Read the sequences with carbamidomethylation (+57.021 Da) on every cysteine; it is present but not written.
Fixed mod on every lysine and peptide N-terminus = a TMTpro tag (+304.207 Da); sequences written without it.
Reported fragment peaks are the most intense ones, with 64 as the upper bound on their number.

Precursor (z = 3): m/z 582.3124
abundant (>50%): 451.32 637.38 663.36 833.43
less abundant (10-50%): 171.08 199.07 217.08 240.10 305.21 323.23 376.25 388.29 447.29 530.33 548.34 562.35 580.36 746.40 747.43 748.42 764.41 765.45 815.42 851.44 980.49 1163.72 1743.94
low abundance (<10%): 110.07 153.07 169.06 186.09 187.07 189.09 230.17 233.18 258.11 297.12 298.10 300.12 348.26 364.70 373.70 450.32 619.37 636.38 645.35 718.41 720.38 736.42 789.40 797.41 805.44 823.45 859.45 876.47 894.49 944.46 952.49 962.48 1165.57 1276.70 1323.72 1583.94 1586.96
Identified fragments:
* 451.32 = y1+
* 580.36 = y2+
* 637.38 = y3+
* 765.45 = y4+
* 894.49 = y5+
* 376.25 = b1+
* 447.29 = b2+
* 548.34 = b3+
* 663.36 = b4+
* 764.41 = b5+
* 851.44 = b6+
* 980.49 = b7+
* 1165.57 = b9+
* 562.35 = y2-H2O+
* 619.37 = y3-H2O+
* 747.43 = y4-H2O+
* 748.42 = y4-NH3+
* 876.47 = y5-H2O+
* 530.33 = b3-H2O+
* 645.35 = b4-H2O+
* 746.40 = b5-H2O+
* 833.43 = b6-H2O+
* 962.48 = b7-H2O+
* 348.26 = a1+
* 736.42 = a5+
* 823.45 = a6+
* 952.49 = a7+
* 169.06 = int GE-H2O
* 171.08 = int TS-H2O
* 186.09 = int QG
* 187.07 = int GE
* 189.09 = int TS
* 199.07 = int TD-H2O
* 217.08 = int TD
* 240.10 = int EQ-H2O
* 258.11 = int EQ
* 305.21 = intact tag
Ranked matches:
- AATDTSEQGEK (99%)
Elemental formula: C60[13C]14H123N15[15N]4O28; Monoisotopic mass: 1743.9136 Da; Precursor error: +1.0 ppm; Matched intensity: 80%; Cleavages seen: 10 of 10; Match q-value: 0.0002; Neutral mass: 1743.915 Da; Residues whose order the peaks leave open: none

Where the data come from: The sample was obtained from Rattus norvegicus. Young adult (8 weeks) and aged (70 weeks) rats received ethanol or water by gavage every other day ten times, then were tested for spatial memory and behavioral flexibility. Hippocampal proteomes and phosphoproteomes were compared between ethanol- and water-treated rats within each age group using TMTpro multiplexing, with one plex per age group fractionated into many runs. The sample: material: hippocampus; time: aged (70 weeks old at start); tmt mix: ethanol gavage and water gavage rats; fraction: 14. The proteins were cleaved with trypsin. Measured on Q Exactive HF.